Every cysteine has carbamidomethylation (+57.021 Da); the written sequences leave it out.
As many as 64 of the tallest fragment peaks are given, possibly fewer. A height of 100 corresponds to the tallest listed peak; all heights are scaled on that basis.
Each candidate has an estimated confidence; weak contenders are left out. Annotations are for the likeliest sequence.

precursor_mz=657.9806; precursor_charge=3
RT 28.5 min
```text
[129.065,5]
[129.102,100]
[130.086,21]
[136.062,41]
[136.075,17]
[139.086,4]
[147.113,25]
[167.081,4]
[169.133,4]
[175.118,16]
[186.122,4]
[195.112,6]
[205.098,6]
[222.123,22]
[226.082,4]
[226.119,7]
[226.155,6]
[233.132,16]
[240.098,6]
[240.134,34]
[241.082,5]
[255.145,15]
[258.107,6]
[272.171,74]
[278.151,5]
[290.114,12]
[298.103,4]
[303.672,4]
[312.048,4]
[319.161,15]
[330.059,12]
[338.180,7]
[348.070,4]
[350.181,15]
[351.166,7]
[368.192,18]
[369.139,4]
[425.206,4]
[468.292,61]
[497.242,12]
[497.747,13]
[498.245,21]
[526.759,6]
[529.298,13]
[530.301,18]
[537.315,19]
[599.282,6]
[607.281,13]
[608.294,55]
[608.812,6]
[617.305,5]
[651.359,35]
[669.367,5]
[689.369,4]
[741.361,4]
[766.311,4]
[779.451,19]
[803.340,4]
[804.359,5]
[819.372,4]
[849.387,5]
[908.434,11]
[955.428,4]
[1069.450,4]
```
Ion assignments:
m/z 129.065: internal GA
m/z 175.118: y1
m/z 186.122: y3^2
m/z 222.123: b2-18
m/z 240.098: internal QE-18
m/z 240.134: b2
m/z 255.145: y2-17
m/z 258.107: internal QE
m/z 272.171: y2
m/z 350.181: b3-18
m/z 351.166: b3-17
m/z 368.192: b3
m/z 468.292: y4
m/z 537.315: y5-98
m/z 607.281: b6-18
m/z 651.359: y6-98
m/z 689.369: y13-98^2
m/z 779.451: y7-98
Ranking:
1) [Gln->pyro-Glu]-QKQEGAQENVKNS[Phospho]PVPR 0.99
PTMs: cyclisation to pyroglutamate on the N-terminus and phosphorylation on S13; Share of listed intensity explained: 41%; Backbone bonds with an ion: 6 of 16; Species: Mus musculus; Residues the ladder does not order: Q1-K2, E4-S13

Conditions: The biological source of the sample is Mus musculus. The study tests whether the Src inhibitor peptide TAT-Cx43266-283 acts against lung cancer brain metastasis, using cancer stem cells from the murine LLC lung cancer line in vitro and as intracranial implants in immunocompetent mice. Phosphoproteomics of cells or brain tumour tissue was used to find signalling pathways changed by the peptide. Protease for the digest: trypsin. Data were collected on Q Exactive.